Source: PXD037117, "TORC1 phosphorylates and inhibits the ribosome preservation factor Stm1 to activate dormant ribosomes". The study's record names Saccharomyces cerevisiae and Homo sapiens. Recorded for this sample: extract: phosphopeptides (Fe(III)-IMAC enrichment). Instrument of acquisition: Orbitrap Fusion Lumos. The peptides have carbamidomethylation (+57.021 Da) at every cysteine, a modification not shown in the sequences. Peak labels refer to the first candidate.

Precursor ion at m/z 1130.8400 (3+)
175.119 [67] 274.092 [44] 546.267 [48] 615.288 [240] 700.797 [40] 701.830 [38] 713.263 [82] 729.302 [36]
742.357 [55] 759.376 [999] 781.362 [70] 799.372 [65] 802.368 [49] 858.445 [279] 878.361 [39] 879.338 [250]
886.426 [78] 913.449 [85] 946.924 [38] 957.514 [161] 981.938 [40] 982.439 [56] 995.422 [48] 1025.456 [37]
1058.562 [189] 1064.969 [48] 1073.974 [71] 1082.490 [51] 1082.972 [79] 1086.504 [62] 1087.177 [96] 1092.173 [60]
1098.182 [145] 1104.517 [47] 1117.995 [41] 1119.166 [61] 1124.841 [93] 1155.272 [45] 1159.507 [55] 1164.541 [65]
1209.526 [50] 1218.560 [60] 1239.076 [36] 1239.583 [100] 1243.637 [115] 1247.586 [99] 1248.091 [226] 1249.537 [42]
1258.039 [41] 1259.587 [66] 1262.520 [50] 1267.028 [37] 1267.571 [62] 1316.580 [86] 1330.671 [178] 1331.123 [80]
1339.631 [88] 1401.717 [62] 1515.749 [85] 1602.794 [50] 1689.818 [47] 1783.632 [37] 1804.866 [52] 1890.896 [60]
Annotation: 759.38 is y7, 858.45 is y8, 879.34 is b8-H2O, 615.29 is b6-H3PO4, 1248.09 is y25(2+) 13C, 1058.56 is y10, 1330.67 is y13, 957.51 is y9, 1098.18 is parent-H3PO4(3+), 1243.64 is y12, 1239.58 is y25-NH3(2+) 13C, 1247.59 is y25(2+), 1124.84 is parent-H2O(3+), 1339.63 is y27(2+), 1316.58 is b26(2+), 1515.75 is y15, 713.26 is b6, 1331.12 is y27-NH3(2+), 175.12 is y1, 1164.54 is b12-H3PO4, 799.37 is b8-H3PO4, 1267.57 is b26-H3PO4(2+), 1401.72 is y14, 1890.90 is y19, 982.44 is b20-H3PO4(2+) 13C, 742.36 is y7-NH3, 1082.49 is b22-H3PO4(2+), 1602.79 is y16, 1262.52 is b12, 802.37 is b16-H3PO4(2+), 995.42 is b19(2+), 546.27 is b5, 1689.82 is y17, 1258.04 is b25-H2O(2+), 1118.00 is b23-H3PO4(2+), 981.94 is b20-H3PO4(2+), 701.83 is b14-H3PO4(2+), 1025.46 is b21-H3PO4(2+), 1267.03 is b25(2+), 1239.08 is y25-NH3(2+)
Peptide candidates:
#1 SSSQRS[+79.9663]PSPGPNHTSNSSNASNATVVPQNSSAR | strong, 95%
Modified residues: phosphorylation on S6; Bond coverage: 16 of 32; Neutral mass: 3389.498 Da; Order not fixed by the main ion series: S1-R5, P7-S8, P9-N12, H13-T14, S15-N16, N22-A23, P27-A32